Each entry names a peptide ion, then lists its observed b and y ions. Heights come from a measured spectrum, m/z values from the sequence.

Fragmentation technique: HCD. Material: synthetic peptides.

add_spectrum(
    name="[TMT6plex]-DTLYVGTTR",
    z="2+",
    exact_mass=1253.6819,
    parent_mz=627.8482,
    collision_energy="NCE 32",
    masses=[175.119, 276.167, 345.197, 377.214, 434.236, 446.245, 533.304, 559.329, 696.367, 722.392, 809.452, 821.461, 878.482, 910.499, 979.530, 1080.578],
    heights=[539, 80, 470, 30, 150, 250, 140, 559, 250, 999, 190, 500, 350, 639, 180, 120],
    annotation=["y1", "y2", "b1", "y3", "y4", "b2", "y5", "b3", "y6", "b4", "y7", "b5", "b6", "y8", "b7", "b8"]
)

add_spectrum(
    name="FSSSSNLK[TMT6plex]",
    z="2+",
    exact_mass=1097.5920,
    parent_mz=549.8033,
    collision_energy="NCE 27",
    masses=[235.108, 322.140, 345.721, 376.276, 389.237, 409.172, 432.753, 476.269, 489.360, 496.204, 603.403, 610.247, 690.435, 723.331, 777.467, 864.499, 951.531],
    heights=[220, 40, 50, 999, 50, 40, 210, 120, 380, 30, 400, 40, 380, 60, 240, 230, 40],
    annotation=["b2", "b3", "y4++", "y1", "y5++", "b4", "y6++", "y7++", "y2", "b5", "y3", "b6", "y4", "b7", "y5", "y6", "y7"]
)

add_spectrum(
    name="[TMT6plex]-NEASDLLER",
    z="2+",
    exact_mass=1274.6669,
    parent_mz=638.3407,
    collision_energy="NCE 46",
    masses=[175.119, 304.162, 344.213, 417.246, 473.256, 530.330, 544.293, 631.325, 645.357, 732.389, 746.352, 803.426, 859.436, 932.468],
    heights=[839, 90, 240, 60, 380, 430, 170, 110, 30, 20, 999, 60, 90, 20],
    annotation=["y1", "y2", "b1", "y3", "b2", "y4", "b3", "b4", "y5", "y6", "b5", "y7", "b6", "y8"]
)

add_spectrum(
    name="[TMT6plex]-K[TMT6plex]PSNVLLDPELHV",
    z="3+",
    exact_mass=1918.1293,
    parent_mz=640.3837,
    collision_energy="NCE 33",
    masses=[255.145, 294.218, 368.229, 443.282, 492.816, 549.358, 587.428, 594.325, 605.900, 663.413, 711.940, 776.461, 822.436, 833.003, 935.520, 984.624, 1097.708, 1210.792, 1325.819],
    heights=[280, 40, 60, 40, 120, 170, 50, 180, 140, 999, 20, 340, 10, 110, 10, 10, 20, 20, 30],
    annotation=["y2", "b1++", "y3", "b4++", "b5++", "b6++", "b1", "y5", "b7++", "b8++", "b9++", "b10++", "y7", "b11++", "y8", "b5", "b6", "b7", "b8"]
)

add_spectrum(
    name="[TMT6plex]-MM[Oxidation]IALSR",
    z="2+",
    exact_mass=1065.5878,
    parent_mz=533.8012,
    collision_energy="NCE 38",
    masses=[175.119, 262.151, 361.211, 375.235, 446.272, 508.246, 559.356, 621.330, 692.367, 706.392, 805.451, 892.483],
    heights=[999, 80, 340, 50, 140, 180, 180, 150, 220, 40, 70, 30],
    annotation=["y1", "y2", "b1", "y3", "y4", "b2", "y5", "b3", "b4", "y6", "b5", "b6"]
)

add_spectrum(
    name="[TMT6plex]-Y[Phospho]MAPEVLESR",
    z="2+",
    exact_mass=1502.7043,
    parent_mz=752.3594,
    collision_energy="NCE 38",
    masses=[175.119, 262.151, 391.194, 473.200, 504.278, 603.346, 604.240, 675.277, 732.389, 772.330, 829.441, 900.479, 901.373, 1000.441, 1031.519, 1113.525, 1242.568, 1329.600],
    heights=[370, 999, 110, 350, 130, 230, 280, 599, 20, 20, 270, 100, 360, 190, 110, 60, 40, 30],
    annotation=["y1", "y2", "y3", "b1", "y4", "y5", "b2", "b3", "y6", "b4", "y7", "y8", "b5", "b6", "y9", "b7", "b8", "b9"]
)

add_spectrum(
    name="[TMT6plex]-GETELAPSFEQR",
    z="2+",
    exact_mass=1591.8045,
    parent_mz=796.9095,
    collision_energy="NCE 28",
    masses=[175.119, 287.192, 303.178, 416.234, 432.220, 517.282, 579.289, 646.325, 666.321, 759.409, 763.373, 830.446, 834.410, 947.495, 1014.531, 1076.537, 1161.599, 1177.585, 1290.641, 1306.627, 1418.700],
    heights=[509, 100, 849, 280, 30, 80, 30, 380, 40, 430, 450, 999, 250, 210, 60, 70, 50, 160, 290, 40, 130],
    annotation=["y1", "b1", "y2", "b2", "y3", "b3", "y4", "b4", "y5", "b5", "y6", "b6", "y7", "y8", "b8", "y9", "b9", "y10", "b10", "y11", "b11"]
)

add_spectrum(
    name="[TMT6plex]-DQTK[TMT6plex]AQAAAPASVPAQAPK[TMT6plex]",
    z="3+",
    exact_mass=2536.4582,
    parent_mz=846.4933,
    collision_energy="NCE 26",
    masses=[345.197, 376.276, 420.761, 466.284, 470.295, 473.328, 544.366, 565.832, 597.856, 601.351, 633.374, 636.869, 672.388, 720.914, 743.461, 756.433, 799.949, 849.483, 933.528, 939.582, 997.557, 1026.615, 1033.076, 1097.141, 1097.652, 1194.704, 1265.741, 1272.731, 1343.768],
    heights=[240, 20, 250, 20, 20, 340, 110, 50, 150, 90, 30, 230, 999, 40, 30, 150, 320, 859, 20, 30, 60, 40, 80, 120, 100, 140, 20, 20, 50],
    annotation=["b1", "y1", "y6++", "b4++", "y7++", "y2", "y3", "b6++", "y10++", "b7++", "y11++", "b8++", "b9++", "b10++", "y5", "b11++", "b12++", "b13++", "b15++", "y7", "b16++", "y8", "b17++", "y18++", "y9", "y10", "y11", "b8", "b9"]
)

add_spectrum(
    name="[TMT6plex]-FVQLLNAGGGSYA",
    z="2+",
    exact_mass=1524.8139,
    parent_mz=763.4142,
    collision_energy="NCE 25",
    masses=[253.118, 340.150, 454.193, 476.307, 511.215, 582.252, 604.366, 717.450, 830.534, 944.577, 1015.614, 1072.635, 1129.657, 1186.678, 1273.710],
    heights=[584, 106, 74, 181, 234, 106, 191, 553, 999, 702, 627, 223, 159, 255, 330],
    annotation=["y2", "y3", "y5", "b2", "y6", "y7", "b3", "b4", "b5", "b6", "b7", "b8", "b9", "b10", "b11"]
)

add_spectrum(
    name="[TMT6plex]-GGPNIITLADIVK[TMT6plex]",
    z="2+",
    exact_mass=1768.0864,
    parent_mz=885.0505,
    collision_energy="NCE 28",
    masses=[287.192, 344.213, 376.276, 475.344, 555.309, 588.428, 668.393, 703.455, 774.492, 781.477, 882.525, 887.576, 988.624, 995.609, 1066.646, 1101.708, 1181.673, 1294.757, 1425.888],
    heights=[130, 110, 769, 290, 140, 999, 519, 220, 300, 470, 230, 190, 460, 270, 210, 400, 749, 190, 70],
    annotation=["b1", "b2", "y1", "y2", "b4", "y3", "b5", "y4", "y5", "b6", "b7", "y6", "y7", "b8", "b9", "y8", "b10", "b11", "y11"]
)

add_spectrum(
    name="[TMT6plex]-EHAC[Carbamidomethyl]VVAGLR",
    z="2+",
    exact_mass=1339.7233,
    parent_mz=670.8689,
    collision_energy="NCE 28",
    masses=[175.119, 345.224, 359.213, 413.708, 416.262, 463.242, 491.766, 496.272, 498.760, 515.330, 527.271, 567.309, 583.813, 614.398, 727.339, 774.429, 826.408, 845.466, 925.476, 982.525, 996.513, 1053.535, 1166.619],
    heights=[589, 70, 999, 280, 140, 220, 280, 430, 190, 120, 410, 290, 70, 120, 140, 310, 220, 450, 320, 929, 190, 160, 260],
    annotation=["y1", "y3", "b1", "b5++", "y4", "b6++", "y9++", "b2", "b7++", "y5", "b8++", "b3", "b9++", "y6", "b4", "y7", "b5", "y8", "b6", "y9", "b7", "b8", "b9"]
)